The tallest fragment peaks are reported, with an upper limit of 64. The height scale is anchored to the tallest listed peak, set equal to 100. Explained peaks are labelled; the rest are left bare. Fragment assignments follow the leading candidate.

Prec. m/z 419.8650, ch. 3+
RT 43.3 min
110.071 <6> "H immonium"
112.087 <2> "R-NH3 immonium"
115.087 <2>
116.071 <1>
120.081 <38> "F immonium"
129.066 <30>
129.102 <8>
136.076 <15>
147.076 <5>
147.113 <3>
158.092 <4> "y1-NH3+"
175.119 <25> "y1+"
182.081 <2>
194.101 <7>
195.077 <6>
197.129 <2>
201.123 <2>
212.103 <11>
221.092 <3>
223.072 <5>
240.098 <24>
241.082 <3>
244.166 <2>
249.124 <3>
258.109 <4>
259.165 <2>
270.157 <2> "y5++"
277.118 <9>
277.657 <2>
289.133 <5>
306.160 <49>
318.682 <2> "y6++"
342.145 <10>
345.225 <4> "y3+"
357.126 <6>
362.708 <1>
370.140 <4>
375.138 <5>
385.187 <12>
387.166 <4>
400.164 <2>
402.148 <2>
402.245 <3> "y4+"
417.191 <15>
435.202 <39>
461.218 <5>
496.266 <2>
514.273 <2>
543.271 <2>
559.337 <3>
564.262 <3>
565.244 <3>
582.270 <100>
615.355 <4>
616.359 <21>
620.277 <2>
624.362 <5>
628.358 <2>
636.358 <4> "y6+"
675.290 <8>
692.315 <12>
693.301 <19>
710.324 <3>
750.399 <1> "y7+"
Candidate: AC[Carbamidomethyl]FENPHGLGR, likely, 75%

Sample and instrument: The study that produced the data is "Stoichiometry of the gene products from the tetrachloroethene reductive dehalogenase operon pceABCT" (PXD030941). The peptides come from proteins digested with trypsin. The instrument was Orbitrap Exploris 480.